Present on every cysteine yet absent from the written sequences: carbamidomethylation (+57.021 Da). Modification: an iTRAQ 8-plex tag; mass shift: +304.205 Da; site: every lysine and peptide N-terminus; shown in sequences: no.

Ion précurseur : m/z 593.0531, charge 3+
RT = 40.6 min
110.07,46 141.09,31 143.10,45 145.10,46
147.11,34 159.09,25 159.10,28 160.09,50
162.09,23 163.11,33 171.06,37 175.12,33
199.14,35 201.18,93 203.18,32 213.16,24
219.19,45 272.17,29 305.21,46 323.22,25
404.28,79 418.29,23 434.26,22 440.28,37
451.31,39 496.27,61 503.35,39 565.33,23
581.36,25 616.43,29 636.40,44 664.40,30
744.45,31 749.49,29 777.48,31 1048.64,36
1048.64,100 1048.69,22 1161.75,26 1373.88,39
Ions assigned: 175.12 (y1), 1048.64 (y6), 1161.75 (y7), 581.36 (y7^2), 1373.88 (y9), 404.28 (b1), 503.35 (b2), 616.43 (b3), 305.21 (intact tag)
Candidate: VVLLVRADKR (95%)
Molecular formula: C66[13C]14H145N23[15N]2O19
Precursor mass error: -10.4 ppm
Intensity explained: 27%
Cleavages seen: 5 of 9
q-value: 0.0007
Source protein: SMC5-SMC6 complex localization factor protein 1 (Slf1, Q8R3P9)
Protein positions: 129-138
Species: Mus musculus
Measured neutral mass: 1776.137 Da
Stretches of unproven order: V5-K9

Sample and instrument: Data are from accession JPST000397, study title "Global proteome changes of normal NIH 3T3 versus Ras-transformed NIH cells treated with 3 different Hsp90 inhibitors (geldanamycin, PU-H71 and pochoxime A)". The sample analysed here came from Mus musculus. Experimental condition: material: cultured fibroblast cells; time: 24 h treatment; medium: DMEM with 10% fetal bovine serum; mixed in run: normal NIH-3T3 and Ras-transformed NIH-3T3 cells treated with vehicle (DMSO), geldanamycin, PU-H71 or pochoxime A. The proteins were cleaved with trypsin. The measurements were made on TripleTOF 5600.